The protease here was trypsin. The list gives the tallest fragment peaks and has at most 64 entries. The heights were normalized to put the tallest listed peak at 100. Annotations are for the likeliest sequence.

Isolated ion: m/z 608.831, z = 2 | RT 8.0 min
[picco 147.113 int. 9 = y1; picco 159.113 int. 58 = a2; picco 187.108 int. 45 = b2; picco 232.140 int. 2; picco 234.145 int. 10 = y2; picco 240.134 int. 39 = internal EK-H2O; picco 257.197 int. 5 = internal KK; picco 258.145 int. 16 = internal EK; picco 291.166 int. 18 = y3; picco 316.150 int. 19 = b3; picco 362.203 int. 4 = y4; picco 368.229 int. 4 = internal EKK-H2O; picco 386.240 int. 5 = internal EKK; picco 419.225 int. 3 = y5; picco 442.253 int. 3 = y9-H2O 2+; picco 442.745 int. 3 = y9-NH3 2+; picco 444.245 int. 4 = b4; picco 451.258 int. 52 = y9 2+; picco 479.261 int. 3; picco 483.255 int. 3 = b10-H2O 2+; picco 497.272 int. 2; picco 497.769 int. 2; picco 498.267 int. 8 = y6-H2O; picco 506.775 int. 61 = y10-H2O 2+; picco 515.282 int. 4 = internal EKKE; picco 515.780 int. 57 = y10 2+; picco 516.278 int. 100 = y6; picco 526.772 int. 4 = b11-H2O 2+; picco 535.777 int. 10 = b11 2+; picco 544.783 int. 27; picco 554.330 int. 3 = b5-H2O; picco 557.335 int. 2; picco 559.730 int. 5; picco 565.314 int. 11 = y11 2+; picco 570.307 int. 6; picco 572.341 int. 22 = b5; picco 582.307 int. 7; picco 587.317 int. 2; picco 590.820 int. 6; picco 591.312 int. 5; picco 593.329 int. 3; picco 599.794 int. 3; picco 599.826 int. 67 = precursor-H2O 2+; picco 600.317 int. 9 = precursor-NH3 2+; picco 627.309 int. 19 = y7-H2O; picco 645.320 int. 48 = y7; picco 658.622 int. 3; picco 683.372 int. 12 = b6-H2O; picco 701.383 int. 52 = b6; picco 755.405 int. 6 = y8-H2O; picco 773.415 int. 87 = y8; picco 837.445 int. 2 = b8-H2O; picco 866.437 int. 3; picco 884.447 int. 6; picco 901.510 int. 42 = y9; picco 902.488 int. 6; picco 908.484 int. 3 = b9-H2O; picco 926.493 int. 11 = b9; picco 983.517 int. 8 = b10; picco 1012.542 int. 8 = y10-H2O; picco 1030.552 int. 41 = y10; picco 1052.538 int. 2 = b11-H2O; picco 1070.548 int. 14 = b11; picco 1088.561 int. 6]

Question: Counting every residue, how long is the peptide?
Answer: A total of 12 residues.

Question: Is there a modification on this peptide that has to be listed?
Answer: The answer is no.

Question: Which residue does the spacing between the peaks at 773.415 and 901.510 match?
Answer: The gap comes to 128.095. The residue that fits is lysine (K), residue mass 128.095.

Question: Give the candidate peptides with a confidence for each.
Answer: SVEKKEPGAGSK 0.99

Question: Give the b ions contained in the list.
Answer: b2, b3, b4, b5, b6, b9, b10 and b11.

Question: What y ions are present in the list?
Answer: y1, y2, y3, y4, y5, y6, y7, y8, y9, y10 and y11.

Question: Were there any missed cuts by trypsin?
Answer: No cut occurred after K4 and K5, so the count is 2.

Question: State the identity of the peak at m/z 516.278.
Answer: At m/z 516.278: y6, corresponding to the last 6 residues (PGAGSK), charge 1+.